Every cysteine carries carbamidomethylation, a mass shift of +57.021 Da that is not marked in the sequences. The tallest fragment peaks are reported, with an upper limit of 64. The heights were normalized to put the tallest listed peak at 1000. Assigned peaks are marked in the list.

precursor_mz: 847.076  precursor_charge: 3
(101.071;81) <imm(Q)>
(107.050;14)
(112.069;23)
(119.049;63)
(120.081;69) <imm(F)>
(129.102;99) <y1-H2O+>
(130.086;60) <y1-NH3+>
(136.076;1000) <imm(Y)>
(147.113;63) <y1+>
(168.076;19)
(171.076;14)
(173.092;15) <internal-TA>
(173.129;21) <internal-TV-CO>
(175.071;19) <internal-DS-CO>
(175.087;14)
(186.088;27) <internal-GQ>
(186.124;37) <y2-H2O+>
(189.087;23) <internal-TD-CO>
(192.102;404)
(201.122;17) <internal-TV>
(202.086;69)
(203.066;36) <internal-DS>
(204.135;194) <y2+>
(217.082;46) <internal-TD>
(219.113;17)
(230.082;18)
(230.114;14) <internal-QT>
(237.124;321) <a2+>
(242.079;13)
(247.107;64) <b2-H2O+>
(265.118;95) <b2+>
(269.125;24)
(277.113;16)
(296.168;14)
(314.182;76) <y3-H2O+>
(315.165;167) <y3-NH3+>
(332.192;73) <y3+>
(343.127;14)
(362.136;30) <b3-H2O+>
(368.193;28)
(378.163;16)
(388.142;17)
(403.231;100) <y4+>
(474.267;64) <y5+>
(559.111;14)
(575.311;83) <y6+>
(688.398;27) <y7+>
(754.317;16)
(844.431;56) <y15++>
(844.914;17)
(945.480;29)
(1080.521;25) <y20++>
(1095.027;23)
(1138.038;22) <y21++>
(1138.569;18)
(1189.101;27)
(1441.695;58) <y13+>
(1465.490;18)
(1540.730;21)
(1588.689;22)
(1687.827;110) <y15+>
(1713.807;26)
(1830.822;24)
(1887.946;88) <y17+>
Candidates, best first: {"YTDSGQTVFVGDRDFYLTAAQGK": "99%"}
Formula: C113H167N29O38
Monoisotopic mass: 2538.2027 Da
Share of listed intensity explained: 76%
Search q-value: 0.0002
Protein match: Methyl-accepting chemotaxis protein (TPE_1408, S5ZZV9)
Location: 114-136

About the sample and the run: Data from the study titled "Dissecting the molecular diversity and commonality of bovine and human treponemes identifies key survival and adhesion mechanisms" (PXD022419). The sample: organism: Treponema pedis; material: cell pellet. Digestion was done with trypsin. The spectra were recorded on Q Exactive.